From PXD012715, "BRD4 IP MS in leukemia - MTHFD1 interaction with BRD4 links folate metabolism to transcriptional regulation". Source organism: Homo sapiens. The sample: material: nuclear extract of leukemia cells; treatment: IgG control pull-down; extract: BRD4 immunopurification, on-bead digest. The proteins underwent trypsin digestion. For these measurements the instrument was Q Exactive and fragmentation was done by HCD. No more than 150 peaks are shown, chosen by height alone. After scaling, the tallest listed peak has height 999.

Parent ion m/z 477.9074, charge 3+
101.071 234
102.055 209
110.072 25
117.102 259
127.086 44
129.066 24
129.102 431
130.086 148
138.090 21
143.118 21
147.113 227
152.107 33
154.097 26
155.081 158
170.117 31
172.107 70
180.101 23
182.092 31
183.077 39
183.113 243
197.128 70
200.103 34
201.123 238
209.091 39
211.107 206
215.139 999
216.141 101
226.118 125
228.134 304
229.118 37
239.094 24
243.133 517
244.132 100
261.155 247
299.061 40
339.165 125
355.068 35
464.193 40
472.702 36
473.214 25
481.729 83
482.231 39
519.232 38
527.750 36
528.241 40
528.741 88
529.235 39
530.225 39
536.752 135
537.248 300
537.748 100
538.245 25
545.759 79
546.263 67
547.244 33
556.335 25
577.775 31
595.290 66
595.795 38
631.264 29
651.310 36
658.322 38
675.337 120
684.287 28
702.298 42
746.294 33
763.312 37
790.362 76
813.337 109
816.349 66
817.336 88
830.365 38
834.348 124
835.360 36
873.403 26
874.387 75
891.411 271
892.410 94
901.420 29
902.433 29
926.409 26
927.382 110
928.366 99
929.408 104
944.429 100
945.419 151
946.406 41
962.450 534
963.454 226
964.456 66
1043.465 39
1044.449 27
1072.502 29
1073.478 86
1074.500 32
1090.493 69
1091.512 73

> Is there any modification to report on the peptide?
No modification to report.

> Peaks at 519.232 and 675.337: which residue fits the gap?
gap=156.105; residue=arginine (R); residue mass=156.101

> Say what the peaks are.
101.071 imm(Q) | 102.055 imm(E) | 129.102 y1-H2O | 130.086 y1-NH3 | 147.113 y1 | 172.107 internal QA-CO | 200.103 internal QA | 201.123 internal EV-CO | 211.107 internal EV-H2O | 215.139 a2 | 216.141 a2 iso1 | 228.134 internal VQ | 229.118 internal EV | 243.133 b2 | 244.132 y2-NH3 | 261.155 y2 | 473.214 y8-NH3(2+) | 481.729 y8(2+) | 482.231 y8(2+) iso1 | 519.232 y4 | 529.235 internal REEN | 536.752 y9-H2O(2+) | 537.248 y9-NH3(2+) | 537.748 y9-NH3(2+) iso1 | 538.245 y9-NH3(2+) iso2 | 545.759 y9(2+) | 546.263 y9(2+) iso1 | 577.775 b10-NH3(2+) | 595.290 y10(2+) | 595.795 y10(2+) iso1 | 651.310 y11-NH3(2+) | 658.322 y5-NH3 | 675.337 y5 | 790.362 y6 | 873.403 y7-H2O | 874.387 y7-NH3 | 891.411 y7 | 892.410 y7 iso1 | 944.429 y8-H2O | 945.419 y8-NH3 | 962.450 y8 | 963.454 y8 iso1 | 964.456 y8 iso2 | 1072.502 y9-H2O | 1073.478 y9-NH3 | 1090.493 y9

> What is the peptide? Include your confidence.
LEVQATDREENK
Estimated confidence: high, 99%
Next best: none

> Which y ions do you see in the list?
y1, y2, y4, y5, y6, y7, y8, y9 and y10.